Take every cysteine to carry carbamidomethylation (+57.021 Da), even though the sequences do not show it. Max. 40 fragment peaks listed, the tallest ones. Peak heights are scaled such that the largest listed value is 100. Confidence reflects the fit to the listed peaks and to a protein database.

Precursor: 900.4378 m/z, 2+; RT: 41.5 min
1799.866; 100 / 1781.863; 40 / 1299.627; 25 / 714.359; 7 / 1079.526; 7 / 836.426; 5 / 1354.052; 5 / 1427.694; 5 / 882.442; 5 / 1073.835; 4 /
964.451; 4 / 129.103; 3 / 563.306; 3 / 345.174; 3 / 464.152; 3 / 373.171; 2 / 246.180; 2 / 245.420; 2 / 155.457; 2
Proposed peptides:
1. EGSVKGYAGDTATTSEVK [0.90]
Precursor error: +1.4 ppm | Observed mass: 1798.861 Da | Residues the ladder does not order: E1-V4, G6-Y7, A8-D10, T11-T13, T14-E16, V17-K18
Peaks accounted for:
mz,ion
246.18,y2
563.31,y5
836.43,y8
1079.53,y11
1299.63,y13
1427.69,y14
714.36,y14^2
373.17,b4
964.45,b10
129.10,y1-H2O
1799.87,prec

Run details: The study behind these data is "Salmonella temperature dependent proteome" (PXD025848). The analysed material came from Salmonella enterica subsp. enterica serovar Typhimurium str. 14028S. Experimental condition: strain: 14028s (NCTC 12023); genotype: wild type; material: whole cell lysate; treatment: growth temperature 20 °C; medium: LB medium. enzyme=trypsin. Source instrument: Q Exactive.